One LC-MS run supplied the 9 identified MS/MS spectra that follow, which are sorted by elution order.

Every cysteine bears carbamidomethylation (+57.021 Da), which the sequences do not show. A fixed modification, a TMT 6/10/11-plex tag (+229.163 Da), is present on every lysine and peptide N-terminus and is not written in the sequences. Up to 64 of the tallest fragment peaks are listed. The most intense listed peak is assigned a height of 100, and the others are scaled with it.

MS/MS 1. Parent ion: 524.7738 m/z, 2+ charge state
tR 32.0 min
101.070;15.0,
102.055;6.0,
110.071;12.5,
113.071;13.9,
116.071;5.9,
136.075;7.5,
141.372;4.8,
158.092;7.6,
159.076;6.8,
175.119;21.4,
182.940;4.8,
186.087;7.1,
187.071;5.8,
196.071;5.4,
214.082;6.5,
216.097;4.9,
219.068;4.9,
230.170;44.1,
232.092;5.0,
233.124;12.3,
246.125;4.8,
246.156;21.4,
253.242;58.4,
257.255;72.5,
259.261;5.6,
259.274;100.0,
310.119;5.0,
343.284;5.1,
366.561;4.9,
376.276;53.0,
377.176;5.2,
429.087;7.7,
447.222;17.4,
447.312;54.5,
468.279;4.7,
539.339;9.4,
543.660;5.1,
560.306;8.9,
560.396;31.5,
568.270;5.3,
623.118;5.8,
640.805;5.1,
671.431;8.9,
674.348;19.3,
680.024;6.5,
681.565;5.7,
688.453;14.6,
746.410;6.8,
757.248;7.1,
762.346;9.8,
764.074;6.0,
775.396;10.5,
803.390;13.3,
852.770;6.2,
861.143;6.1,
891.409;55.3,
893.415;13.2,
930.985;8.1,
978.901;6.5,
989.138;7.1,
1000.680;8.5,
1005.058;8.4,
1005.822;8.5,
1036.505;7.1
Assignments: 230.170 is cleaved tag | 246.156 is y2+ | 175.119 is y1+ | 674.348 is b4+ | 447.222 is b2+ | 803.390 is b5+ | 775.396 is a5+ | 560.306 is b3+ | 158.092 is y1-NH3+ | 102.055 is imm. E
Best match: GCINEAR
Confidence in the match: 90%
Modifications: only the fixed ones
Monoisotopic mass: 1047.5334 Da
Organism: Mytilus galloprovincialis
Measured neutral mass: 1047.533 Da
Order taken from the database: G1-C2

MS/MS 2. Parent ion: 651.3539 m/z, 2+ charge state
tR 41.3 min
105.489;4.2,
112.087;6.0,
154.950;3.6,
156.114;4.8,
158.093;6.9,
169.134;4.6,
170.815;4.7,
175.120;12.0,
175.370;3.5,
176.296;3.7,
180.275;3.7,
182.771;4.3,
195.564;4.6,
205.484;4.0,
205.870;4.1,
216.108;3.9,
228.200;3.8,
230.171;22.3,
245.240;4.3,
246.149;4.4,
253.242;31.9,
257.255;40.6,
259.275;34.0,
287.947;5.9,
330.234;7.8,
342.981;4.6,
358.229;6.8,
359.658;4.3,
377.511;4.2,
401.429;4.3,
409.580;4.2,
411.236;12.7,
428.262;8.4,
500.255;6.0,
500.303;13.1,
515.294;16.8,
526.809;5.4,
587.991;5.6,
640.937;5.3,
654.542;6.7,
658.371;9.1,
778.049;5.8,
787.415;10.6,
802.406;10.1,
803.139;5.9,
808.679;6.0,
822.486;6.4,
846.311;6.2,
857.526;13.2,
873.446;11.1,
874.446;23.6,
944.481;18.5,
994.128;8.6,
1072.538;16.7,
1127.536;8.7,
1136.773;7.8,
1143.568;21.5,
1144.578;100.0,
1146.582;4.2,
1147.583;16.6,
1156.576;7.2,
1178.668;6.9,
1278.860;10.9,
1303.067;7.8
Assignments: 874.446 is b7+ | 230.171 is cleaved tag | 944.481 is y10+ | 515.294 is y5+ | 500.303 is b3+ | 411.236 is y4-NH3+ | 175.120 is y1+ | 873.446 is y9+ | 787.415 is b6+ | 802.406 is y8+ | 658.371 is b5+ | 428.262 is y4+ | 330.234 is a1+ | 158.093 is y1-NH3+ | 358.229 is b1+ | 112.087 is imm. R-NH3
Best match: QAATGESPVGR
Confidence in the match: 99%
Modifications: only the fixed ones
Monoisotopic mass: 1300.6938 Da
Organism: Mytilus galloprovincialis
Measured neutral mass: 1300.693 Da
Order taken from the database: T4-G5, P8-G10

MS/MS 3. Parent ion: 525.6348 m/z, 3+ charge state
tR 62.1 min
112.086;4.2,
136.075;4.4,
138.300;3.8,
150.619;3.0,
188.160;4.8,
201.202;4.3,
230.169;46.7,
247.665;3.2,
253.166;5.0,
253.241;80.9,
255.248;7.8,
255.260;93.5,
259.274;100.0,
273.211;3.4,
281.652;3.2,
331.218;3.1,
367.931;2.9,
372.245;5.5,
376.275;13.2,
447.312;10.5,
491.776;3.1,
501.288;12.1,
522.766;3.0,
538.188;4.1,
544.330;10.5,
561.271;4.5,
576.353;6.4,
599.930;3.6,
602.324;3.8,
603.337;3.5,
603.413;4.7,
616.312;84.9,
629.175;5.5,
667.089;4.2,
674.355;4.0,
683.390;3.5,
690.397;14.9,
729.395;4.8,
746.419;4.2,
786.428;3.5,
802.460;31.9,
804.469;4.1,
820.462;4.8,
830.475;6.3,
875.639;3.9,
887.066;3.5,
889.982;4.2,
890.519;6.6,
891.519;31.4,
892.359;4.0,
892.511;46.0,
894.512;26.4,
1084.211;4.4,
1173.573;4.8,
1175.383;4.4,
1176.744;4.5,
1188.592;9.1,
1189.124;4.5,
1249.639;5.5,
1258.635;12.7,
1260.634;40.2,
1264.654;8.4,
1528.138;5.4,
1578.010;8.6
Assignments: 616.312 is b4+ | 230.169 is cleaved tag | 690.397 is y4+ | 376.275 is y1+ | 501.288 is b3+ | 447.312 is y2+ | 576.353 is y3+ | 372.245 is b2+ | 729.395 is b5+ | 112.086 is imm. R-NH3 | 602.324 is y8++ | 273.211 is a1+
Best match: AAEDLRNEAK
Confidence in the match: 99%
Modifications: only the fixed ones
Monoisotopic mass: 1573.8830 Da
Organism: Mytilus galloprovincialis
Measured neutral mass: 1573.883 Da
Order taken from the database: A1-A2

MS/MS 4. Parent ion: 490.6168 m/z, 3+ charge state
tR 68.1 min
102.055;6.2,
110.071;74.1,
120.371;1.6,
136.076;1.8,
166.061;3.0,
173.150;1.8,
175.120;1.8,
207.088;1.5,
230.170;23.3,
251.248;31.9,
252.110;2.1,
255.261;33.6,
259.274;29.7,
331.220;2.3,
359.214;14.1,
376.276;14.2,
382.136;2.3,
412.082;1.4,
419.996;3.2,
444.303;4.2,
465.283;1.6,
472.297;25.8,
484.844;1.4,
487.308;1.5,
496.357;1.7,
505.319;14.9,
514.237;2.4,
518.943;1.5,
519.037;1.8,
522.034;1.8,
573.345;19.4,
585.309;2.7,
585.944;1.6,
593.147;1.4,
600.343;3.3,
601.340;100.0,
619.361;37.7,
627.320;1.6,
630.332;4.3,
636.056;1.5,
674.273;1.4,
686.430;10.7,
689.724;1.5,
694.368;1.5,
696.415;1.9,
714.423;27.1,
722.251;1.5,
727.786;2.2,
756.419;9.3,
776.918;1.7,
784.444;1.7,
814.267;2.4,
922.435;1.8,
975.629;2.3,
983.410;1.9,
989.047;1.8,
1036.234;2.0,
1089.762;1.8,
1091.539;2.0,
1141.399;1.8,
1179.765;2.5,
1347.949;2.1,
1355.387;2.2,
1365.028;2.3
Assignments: 601.340 is b3+ | 110.071 is imm. H | 619.361 is y3+ | 714.423 is b4+ | 472.297 is b2+ | 230.170 is cleaved tag | 573.345 is a3+ | 505.319 is y2+ | 376.276 is y1+ | 359.214 is b1+ | 686.430 is a4+ | 756.419 is y4+ | 102.055 is imm. E | 444.303 is a2+ | 331.220 is a1+ | 252.110 is internal HN | 696.415 is b4-H2O+ | 487.308 is y2-H2O+
Best match: ELEIHNEK
Confidence in the match: 99%
Modifications: only the fixed ones
Monoisotopic mass: 1468.8291 Da
Organism: Mytilus galloprovincialis
Measured neutral mass: 1468.829 Da
Order taken from the database: none

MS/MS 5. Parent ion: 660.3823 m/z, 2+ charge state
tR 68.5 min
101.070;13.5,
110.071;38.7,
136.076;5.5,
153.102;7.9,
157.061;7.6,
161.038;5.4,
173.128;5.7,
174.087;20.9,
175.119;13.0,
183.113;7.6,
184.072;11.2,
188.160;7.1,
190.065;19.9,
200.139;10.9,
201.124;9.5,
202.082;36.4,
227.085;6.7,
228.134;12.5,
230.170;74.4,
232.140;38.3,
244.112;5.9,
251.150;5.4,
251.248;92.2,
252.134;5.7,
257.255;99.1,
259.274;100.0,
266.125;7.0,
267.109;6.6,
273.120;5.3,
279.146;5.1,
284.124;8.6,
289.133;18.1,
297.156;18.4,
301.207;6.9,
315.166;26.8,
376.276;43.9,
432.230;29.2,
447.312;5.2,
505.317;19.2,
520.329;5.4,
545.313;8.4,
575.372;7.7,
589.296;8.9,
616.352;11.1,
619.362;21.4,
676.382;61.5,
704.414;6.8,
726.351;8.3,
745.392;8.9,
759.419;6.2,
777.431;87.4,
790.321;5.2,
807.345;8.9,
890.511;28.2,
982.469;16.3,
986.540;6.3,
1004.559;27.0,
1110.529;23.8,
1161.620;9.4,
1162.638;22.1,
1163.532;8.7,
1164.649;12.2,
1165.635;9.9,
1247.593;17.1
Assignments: 230.170 is cleaved tag | 376.276 is y1+ | 432.230 is b2+ | 101.070 is imm. Q | 616.352 is b4+ | 745.392 is b5+ | 545.313 is b3+ | 575.372 is y3+ | 704.414 is y4+ | 986.540 is y7-NH3+ | 447.312 is y2+
Best match: SDIAEQAK
Confidence in the match: 90%
Modifications: only the fixed ones
Monoisotopic mass: 1318.7498 Da
Organism: Mytilus galloprovincialis
Measured neutral mass: 1318.750 Da
Order taken from the database: S1-D2

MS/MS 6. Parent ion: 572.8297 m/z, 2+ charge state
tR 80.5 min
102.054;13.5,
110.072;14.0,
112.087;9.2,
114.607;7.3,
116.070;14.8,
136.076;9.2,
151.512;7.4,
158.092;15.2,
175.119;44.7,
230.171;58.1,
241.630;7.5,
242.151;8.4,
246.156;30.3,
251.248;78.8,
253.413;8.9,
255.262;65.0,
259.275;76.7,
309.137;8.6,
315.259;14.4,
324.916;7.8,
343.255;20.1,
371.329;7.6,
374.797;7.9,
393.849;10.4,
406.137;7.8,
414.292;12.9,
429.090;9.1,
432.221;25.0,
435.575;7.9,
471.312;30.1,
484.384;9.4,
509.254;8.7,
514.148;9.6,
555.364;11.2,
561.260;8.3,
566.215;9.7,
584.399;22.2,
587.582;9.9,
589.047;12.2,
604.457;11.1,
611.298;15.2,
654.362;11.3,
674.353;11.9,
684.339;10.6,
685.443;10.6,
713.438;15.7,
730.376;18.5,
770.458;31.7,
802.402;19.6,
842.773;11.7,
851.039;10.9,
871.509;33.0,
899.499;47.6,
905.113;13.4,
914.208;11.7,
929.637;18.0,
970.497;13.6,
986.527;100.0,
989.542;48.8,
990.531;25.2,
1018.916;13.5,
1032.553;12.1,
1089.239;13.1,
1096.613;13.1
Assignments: 230.171 is cleaved tag | 899.499 is b6+ | 175.119 is y1+ | 871.509 is a6+ | 770.458 is b5+ | 246.156 is y2+ | 471.312 is b2+ | 432.221 is y4+ | 584.399 is b3+ | 343.255 is b1+ | 802.402 is y7+ | 713.438 is b4+ | 158.092 is y1-NH3+ | 315.259 is a1+ | 102.054 is imm. E | 674.353 is y6+ | 685.443 is a4+ | 112.087 is imm. R-NH3 | 561.260 is y5+
Best match: LQLEGEAR
Confidence in the match: 99%
Modifications: only the fixed ones
Monoisotopic mass: 1143.6451 Da
Organism: Mytilus galloprovincialis
Measured neutral mass: 1143.645 Da
Order taken from the database: none

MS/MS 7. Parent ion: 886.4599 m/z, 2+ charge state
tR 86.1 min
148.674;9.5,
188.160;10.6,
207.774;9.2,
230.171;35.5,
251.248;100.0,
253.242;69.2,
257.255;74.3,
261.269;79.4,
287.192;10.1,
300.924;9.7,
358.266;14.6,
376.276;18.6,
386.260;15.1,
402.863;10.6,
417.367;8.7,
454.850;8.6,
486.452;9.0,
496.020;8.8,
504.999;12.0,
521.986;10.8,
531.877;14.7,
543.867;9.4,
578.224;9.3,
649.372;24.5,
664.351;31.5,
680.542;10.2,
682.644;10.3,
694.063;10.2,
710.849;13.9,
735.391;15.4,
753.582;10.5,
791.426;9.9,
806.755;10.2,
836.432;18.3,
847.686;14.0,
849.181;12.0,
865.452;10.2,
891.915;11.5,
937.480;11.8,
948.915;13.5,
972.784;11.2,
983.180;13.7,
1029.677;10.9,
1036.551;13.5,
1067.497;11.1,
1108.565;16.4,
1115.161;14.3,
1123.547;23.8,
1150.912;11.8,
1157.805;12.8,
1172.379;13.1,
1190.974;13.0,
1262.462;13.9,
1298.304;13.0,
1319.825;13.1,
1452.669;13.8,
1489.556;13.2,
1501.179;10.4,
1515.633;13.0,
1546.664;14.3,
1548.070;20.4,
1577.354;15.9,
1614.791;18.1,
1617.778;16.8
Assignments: 230.171 is cleaved tag | 664.351 is b4+ | 649.372 is y4+ | 1123.547 is b9+ | 376.276 is y1+ | 836.432 is b6+ | 1108.565 is y9+ | 735.391 is b5+ | 386.260 is b2+ | 358.266 is a2+ | 937.480 is b7+ | 287.192 is b1+
Best match: GVYDATTADSADK
Confidence in the match: 99%
Modifications: only the fixed ones
Monoisotopic mass: 1770.9042 Da
Organism: Mytilus galloprovincialis
Measured neutral mass: 1770.905 Da
Order taken from the database: Y3-D4, A8-D9, S10-D12

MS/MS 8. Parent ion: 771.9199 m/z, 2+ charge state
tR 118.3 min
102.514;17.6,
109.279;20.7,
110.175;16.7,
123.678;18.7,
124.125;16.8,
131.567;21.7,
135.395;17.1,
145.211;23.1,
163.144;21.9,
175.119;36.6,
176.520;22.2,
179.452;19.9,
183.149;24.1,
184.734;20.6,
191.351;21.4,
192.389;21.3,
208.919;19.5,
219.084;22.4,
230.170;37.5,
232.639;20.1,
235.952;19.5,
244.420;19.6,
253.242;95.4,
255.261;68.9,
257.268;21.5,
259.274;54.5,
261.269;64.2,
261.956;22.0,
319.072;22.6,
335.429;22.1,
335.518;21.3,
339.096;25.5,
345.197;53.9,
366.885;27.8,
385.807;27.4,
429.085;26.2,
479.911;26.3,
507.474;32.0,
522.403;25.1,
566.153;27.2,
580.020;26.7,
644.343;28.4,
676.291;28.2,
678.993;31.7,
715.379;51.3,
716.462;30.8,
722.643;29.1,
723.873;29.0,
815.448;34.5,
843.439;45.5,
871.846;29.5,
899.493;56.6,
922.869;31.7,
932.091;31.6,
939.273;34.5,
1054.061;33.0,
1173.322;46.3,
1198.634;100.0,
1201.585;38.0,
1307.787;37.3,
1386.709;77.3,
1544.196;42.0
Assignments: 1198.634 is y11+ | 899.493 is y8+ | 345.197 is b1+ | 715.379 is b5+ | 843.439 is b6+ | 230.170 is cleaved tag | 175.119 is y1+ | 815.448 is a6+ | 644.343 is b4+
Best match: DIADAQPLISDR
Confidence in the match: 90%
Modifications: only the fixed ones
Monoisotopic mass: 1541.8252 Da
Organism: Mytilus galloprovincialis
Measured neutral mass: 1541.825 Da
Order taken from the database: I2-D4, P7-D11

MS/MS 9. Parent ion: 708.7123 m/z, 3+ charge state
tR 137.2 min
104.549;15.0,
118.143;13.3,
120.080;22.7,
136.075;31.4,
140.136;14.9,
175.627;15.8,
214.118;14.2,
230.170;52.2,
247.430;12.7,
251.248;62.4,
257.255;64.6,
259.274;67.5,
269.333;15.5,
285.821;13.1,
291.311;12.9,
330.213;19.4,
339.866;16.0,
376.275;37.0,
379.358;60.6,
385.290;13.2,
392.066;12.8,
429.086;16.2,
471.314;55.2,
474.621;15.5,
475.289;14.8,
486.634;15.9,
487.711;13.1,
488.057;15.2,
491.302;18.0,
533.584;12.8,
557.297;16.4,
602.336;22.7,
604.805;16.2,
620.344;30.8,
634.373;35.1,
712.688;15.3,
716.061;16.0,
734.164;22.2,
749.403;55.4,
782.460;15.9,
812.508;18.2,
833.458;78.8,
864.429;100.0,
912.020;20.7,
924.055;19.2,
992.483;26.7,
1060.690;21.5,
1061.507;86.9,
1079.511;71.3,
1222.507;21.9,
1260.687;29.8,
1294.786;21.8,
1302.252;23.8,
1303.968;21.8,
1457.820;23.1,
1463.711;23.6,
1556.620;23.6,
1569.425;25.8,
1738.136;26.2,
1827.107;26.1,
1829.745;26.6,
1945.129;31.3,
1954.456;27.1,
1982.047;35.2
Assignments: 864.429 is b5+ | 1061.507 is b7-H2O+ | 833.458 is y5+ | 1079.511 is b7+ | 749.403 is b4+ | 471.314 is b2+ | 230.170 is cleaved tag | 376.275 is y1+ | 634.373 is b3+ | 136.075 is imm. Y | 620.344 is y3+ | 1260.687 is y9+ | 992.483 is b6+ | 602.336 is y3-H2O+ | 491.302 is y2+
Best match: QIYDDQSLVNVEDK
Confidence in the match: 99%
Modifications: only the fixed ones
Monoisotopic mass: 2123.1152 Da
Organism: Mytilus galloprovincialis
Measured neutral mass: 2123.115 Da
Order taken from the database: Q1-I2, L8-V9, N10-V11

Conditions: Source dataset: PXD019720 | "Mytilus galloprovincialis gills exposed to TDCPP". The sample was sourced from Mytilus galloprovincialis. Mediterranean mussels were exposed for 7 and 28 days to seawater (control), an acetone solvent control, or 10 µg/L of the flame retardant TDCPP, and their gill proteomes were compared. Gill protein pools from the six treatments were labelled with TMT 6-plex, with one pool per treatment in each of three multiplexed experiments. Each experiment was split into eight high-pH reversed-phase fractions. Sample details: run type: fraction series; material: gills; mixed conditions: control, solvent control (acetone) and TDCPP 10 µg/L at 7 and 28 days; extract: high pH reversed-phase peptide fraction; fraction: fraction 2. The enzyme used for digestion was trypsin. The spectra were recorded on LTQ Orbitrap Elite.